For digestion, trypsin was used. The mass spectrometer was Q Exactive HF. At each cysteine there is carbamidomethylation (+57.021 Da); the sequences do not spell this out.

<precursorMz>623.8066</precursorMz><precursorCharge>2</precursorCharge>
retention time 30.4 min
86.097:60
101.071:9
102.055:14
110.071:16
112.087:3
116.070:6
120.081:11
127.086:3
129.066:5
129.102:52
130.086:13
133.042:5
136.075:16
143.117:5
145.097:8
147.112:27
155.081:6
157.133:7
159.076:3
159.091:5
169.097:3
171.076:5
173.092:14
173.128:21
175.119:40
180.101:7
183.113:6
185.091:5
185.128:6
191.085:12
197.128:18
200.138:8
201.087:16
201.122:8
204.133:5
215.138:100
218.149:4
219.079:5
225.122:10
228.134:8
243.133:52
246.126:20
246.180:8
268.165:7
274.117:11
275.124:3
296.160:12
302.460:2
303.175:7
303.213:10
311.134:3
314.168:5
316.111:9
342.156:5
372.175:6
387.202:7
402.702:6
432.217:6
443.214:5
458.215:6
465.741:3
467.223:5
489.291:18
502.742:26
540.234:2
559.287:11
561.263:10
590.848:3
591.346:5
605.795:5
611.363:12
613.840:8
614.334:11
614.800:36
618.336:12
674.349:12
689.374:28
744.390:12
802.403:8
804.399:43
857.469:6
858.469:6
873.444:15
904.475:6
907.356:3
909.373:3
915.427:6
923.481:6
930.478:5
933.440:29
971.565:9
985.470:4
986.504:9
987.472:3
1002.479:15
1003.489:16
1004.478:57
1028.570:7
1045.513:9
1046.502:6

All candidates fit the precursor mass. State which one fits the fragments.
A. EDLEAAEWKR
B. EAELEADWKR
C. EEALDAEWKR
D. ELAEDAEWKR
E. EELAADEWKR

D - ELAEDAEWKR. Matched b and y ion counts: 6 for A, 8 for B, 9 for C, 15 for D and 9 for E.

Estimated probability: 0.99
Interpreted peaks: 86.097: immonium L/I, 102.055: a1, 112.087: immonium R-NH3, 157.133: internal-LA-CO, 159.091: immonium W, 173.092: internal-AE-CO, 175.119: y1, 185.128: internal-LA, 201.087: internal-AE, 215.138: a2, 225.122: b2-H2O, 243.133: b2, 296.160: b3-H2O, 303.213: y2, 314.168: b3, 316.111: internal-AED, 402.702: y6²⁺, 443.214: b4, 458.215: y7-H2O²⁺, 467.223: y7²⁺, 489.291: y3, 502.742: y8²⁺, 540.234: b5-H2O, 559.287: y9²⁺, 614.800: precursor-H2O²⁺, 618.336: y4, 689.374: y5, 804.399: y6, 915.427: y7-H2O, 933.440: y7, 1004.478: y8